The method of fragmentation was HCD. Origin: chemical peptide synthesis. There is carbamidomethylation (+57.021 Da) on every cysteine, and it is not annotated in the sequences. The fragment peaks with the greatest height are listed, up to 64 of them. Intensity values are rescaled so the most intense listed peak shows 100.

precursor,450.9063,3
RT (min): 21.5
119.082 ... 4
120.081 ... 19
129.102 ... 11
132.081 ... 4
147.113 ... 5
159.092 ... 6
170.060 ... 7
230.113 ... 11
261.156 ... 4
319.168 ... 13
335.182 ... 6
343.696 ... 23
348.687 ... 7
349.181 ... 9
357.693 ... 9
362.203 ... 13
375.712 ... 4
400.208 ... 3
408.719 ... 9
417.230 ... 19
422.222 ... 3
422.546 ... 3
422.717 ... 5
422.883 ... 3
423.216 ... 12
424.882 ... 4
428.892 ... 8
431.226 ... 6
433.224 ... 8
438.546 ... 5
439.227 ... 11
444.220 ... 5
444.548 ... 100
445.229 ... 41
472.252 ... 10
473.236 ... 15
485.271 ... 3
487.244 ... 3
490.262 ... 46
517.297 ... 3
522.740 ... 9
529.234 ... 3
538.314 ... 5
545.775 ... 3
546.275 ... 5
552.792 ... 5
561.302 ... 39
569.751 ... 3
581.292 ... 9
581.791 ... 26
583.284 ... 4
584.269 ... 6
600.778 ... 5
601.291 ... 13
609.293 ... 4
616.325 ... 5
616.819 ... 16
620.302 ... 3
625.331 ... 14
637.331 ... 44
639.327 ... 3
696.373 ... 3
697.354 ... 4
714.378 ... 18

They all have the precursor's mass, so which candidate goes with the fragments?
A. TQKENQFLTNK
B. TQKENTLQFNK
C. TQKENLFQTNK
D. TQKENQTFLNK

TQKENLFQTNK (C). Match counts for b and y ions: 10 for A, 10 for B, 15 for C and 9 for D.

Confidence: 0.99
Assignments:
147.11	y1 +K
261.16	y2 +N
362.20	y3 +T
490.26	y4 +Q
637.33	y5 +F
319.17	y5²⁺
375.71	y6²⁺ +L
561.30	y9²⁺ +KEN
625.33	y10²⁺ +Q
230.11	b2 +TQ
601.29	b5 +KEN
714.38	b6 +L
357.69	b6²⁺
431.23	b7²⁺ +F
545.78	b9²⁺ +QT
129.10	y1-H2O
472.25	y4-H2O
473.24	y4-NH3
620.30	y5-NH3
552.79	y9-NH3²⁺
616.33	y10-H2O²⁺
616.82	y10-NH3²⁺
583.28	b5-H2O
584.27	b5-NH3
696.37	b6-H2O
697.35	b6-NH3
348.69	b6-H2O²⁺
349.18	b6-NH3²⁺
422.22	b7-H2O²⁺
422.72	b7-NH3²⁺
445.23	p-NH3³⁺
485.27	KENL internal
120.08	immonium F